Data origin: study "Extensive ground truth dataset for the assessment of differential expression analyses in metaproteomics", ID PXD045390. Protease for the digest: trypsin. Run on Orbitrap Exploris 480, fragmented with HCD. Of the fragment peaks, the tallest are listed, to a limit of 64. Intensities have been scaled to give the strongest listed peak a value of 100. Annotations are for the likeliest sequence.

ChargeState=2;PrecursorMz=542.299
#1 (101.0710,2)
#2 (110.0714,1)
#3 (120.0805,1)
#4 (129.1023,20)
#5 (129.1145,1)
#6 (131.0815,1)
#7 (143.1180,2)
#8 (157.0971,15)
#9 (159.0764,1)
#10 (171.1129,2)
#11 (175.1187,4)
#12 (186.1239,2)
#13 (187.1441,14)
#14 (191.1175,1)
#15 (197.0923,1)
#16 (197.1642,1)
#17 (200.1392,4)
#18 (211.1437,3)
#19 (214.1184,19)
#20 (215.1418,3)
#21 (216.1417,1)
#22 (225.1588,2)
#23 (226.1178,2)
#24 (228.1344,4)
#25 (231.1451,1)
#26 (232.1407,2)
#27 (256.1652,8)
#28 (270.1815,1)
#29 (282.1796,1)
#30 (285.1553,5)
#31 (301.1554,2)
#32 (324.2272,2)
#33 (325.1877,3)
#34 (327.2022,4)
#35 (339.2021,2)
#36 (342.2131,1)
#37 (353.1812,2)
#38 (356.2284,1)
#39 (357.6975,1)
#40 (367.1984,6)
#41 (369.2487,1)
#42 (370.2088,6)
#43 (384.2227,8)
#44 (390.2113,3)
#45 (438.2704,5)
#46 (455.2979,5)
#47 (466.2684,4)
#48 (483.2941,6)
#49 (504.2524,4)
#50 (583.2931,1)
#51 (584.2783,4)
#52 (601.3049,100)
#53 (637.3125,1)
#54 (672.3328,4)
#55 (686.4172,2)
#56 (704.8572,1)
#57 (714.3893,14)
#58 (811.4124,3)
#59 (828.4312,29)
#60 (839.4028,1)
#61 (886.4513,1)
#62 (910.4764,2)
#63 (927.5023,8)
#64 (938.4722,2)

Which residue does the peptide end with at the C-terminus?
Arginine (R)

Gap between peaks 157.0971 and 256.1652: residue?
A gap of 99.0681 fits valine (V), residue mass 99.0684.

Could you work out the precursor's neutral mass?
The expression (m/z − 1.00728) × 2 evaluates to 1082.583 Da.

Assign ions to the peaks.
175.1187 y1 +R, 232.1407 y2 +G, 390.2113 y4 +GT, 504.2524 y5 +N, 601.3049 y6 +P, 301.1554 y6 2+, 714.3893 y7 +L, 357.6975 y7 2+, 828.4312 y8 +N, 927.5023 y9 +V, 157.0971 b2 +GV, 256.1652 b3 +V, 370.2088 b4 +N, 483.2941 b5 +L, 583.2931 y6-H2O, 584.2783 y6-NH3, 811.4124 y8-NH3, 910.4764 y9-NH3, 353.1812 b4-NH3, 466.2684 b5-NH3, 129.1023 a2, 342.2131 a4, 455.2979 a5, 131.0815 int. GT-CO, 159.0764 int. GT, 186.1239 int. VN-CO, 200.1392 int. NL-CO, 211.1437 int. LP, 214.1184 int. VN, 228.1344 int. NL, 325.1877 int. NLP, 327.2022 int. VNL, 129.1145 imm. R

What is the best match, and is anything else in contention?
GVVNLPNGTGR - 0.99